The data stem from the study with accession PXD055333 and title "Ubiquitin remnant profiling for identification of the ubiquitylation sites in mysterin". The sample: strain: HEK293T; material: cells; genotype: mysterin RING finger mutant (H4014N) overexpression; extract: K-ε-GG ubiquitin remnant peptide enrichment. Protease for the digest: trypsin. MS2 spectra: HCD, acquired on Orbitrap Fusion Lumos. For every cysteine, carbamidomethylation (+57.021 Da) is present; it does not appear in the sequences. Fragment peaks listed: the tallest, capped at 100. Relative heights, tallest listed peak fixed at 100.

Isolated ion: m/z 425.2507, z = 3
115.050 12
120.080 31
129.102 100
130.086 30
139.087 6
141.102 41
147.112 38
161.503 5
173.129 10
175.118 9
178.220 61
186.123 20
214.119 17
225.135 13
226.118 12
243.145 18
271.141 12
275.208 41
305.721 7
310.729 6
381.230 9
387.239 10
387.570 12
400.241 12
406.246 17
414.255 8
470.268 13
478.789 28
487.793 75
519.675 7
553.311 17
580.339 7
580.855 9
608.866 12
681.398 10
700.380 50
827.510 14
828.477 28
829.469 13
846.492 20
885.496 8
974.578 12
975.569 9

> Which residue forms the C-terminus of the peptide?
Lysine, written K.

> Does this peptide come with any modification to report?
Yes. To report: a diglycine remnant of ubiquitin on K2.

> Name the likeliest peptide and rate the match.
GK[GG]FAIRPDKK (confidence 99%)

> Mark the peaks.
F immonium 120.080, y1-H2O 129.102, y1-NH3 130.086, y1 147.112, y2 275.208, y9+++ 406.246, y7++ 414.255, y8-H2O++ 478.789, y8++ 487.793, y9++ 608.866, y7 827.510, y8 974.578